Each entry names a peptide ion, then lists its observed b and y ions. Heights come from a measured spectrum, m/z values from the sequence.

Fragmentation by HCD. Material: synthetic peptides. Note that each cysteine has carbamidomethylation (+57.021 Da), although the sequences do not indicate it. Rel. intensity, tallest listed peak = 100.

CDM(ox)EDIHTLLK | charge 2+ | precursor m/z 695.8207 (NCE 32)
147.113 100 y1
260.197 69 y2
276.065 64 b2
373.281 34 y3
423.100 37 b3
459.160 17 b7 2+
474.329 59 y4
484.774 5 y8 2+
509.684 26 b8 2+
552.143 11 b4
558.292 25 y9 2+
566.226 4 b9 2+
611.388 68 y5
615.805 14 y10 2+
667.170 32 b5
724.472 36 y6
780.254 8 b6
839.499 44 y7
917.313 14 b7
968.541 47 y8
1018.360 15 b8
1115.577 19 y9
1131.445 14 b9
1230.604 9 y10
1244.529 9 b10

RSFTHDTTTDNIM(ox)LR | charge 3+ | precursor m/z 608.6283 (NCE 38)
175.119 25 y1
244.140 4 b2
288.203 9 y2
315.161 37 b5 2+
372.675 100 b6 2+
391.209 8 b3
423.199 24 b7 2+
435.238 6 y3
473.723 3 b8 2+
492.257 68 b4
548.323 4 y4
581.760 6 b10 2+
629.315 20 b5
638.781 8 b11 2+
662.365 13 y5
744.342 20 b6
777.392 11 y6
845.390 3 b7
878.440 9 y7
979.488 7 y8
1080.535 6 y9
1195.562 3 y10

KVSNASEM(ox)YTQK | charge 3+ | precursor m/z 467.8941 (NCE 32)
147.113 50 y1
228.171 12 b2
250.645 3 b5 2+
270.145 4 y4 2+
275.171 37 y2
294.161 5 b6 2+
315.203 9 b3
343.663 7 y5 2+
376.219 84 y3
429.246 57 b4
451.700 3 y7 2+
500.283 83 b5
539.282 100 y4
564.255 3 b10 2+
587.315 26 b6
686.318 78 y5
716.357 41 b7
815.360 39 y6
863.393 9 b8
902.392 18 y7

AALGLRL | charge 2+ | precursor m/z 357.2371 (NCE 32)
143.081 13 b2
286.200 2 y5 2+
288.203 4 y2
401.287 6 y3
458.309 100 y4
571.393 48 y5
642.430 10 y6

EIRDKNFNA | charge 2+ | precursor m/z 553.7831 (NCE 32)
204.098 56 y2
243.134 9 b2
351.166 13 y3
378.704 34 b6 2+
399.235 16 b3
452.238 73 b7 2+
489.262 38 y8 2+
509.259 52 b8 2+
514.262 43 b4
593.304 6 y5
642.357 57 b5
756.400 100 b6
864.432 8 y7
903.468 71 b7

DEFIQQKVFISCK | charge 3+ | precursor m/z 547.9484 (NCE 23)
147.113 1 y1
245.077 42 b2
327.668 2 y5 2+
392.145 15 b3
394.175 9 y3
441.249 1 y7 2+
445.224 10 b7 2+
494.759 5 b8 2+
505.279 6 y8 2+
507.260 14 y4
568.293 1 b9 2+
569.308 21 y9 2+
625.850 34 y10 2+
654.328 26 y5
699.384 100 y11 2+
753.396 6 y6
761.346 2 b6
763.905 1 y12 2+
889.441 5 b7
988.510 5 b8

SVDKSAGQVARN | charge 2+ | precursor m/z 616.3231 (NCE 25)
187.108 14 b2
289.162 10 y2
302.135 13 b3
360.199 17 y3
430.230 22 b4
459.267 12 y4
465.759 64 y9 2+
472.246 2 b10 2+
517.262 20 b5
523.273 100 y10 2+
550.296 51 b11 2+
572.807 9 y11 2+
587.326 8 y5
588.299 21 b6
644.347 50 y6
715.385 45 y7
773.379 6 b8
802.417 95 y8
872.447 5 b9
930.512 9 y9
943.484 5 b10
1045.538 18 y10